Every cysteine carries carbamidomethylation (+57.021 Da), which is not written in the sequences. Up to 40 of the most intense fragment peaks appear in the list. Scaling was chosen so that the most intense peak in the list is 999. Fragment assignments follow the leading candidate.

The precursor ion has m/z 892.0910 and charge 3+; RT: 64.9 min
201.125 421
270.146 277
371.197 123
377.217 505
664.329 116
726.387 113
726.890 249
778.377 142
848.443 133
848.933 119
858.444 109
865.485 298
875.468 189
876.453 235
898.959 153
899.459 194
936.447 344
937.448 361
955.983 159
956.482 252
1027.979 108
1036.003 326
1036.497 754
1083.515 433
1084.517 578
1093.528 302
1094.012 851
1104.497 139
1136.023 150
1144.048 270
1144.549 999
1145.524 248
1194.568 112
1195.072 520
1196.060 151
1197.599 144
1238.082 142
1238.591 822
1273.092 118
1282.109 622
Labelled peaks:
* 377.217 = y3+ +TTR
* 664.329 = y6+ +TAD
* 778.377 = y7+ +N
* 936.447 = y9+ +GT
* 1083.515 = y10+ +F
* 726.387 = y13++ +RVI
* 201.125 = b2+ +LS
* 270.146 = b3-H2O+
* 371.197 = b4-H2O+
* 937.448 = y9+ isotope
* 1084.517 = y10+ isotope
Best candidate: LSSTTDCNTQDRVIFGTNTADTTR (90%)
Modified residues: only the fixed ones
Elemental formula: C107H176N34O44S
Share of listed intensity explained: 28%
Protein: Low molecular mass lipoprotein 4 (LP4, Q00801)
Residues: 178-201
Observed mass: 2673.251 Da
Order not fixed by the main ion series: L1-S2, S3-D11, R12-I14, G16-T17, T19-D21, T22-R24

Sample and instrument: Taxonomy: Bombyx mori. Sample details: material: whole animal; time: egg, freshly laid (white); stage: egg. Enzymatic digestion was performed using trypsin. The fragmentation method was HCD, and the measurements were made on Orbitrap Exploris 480.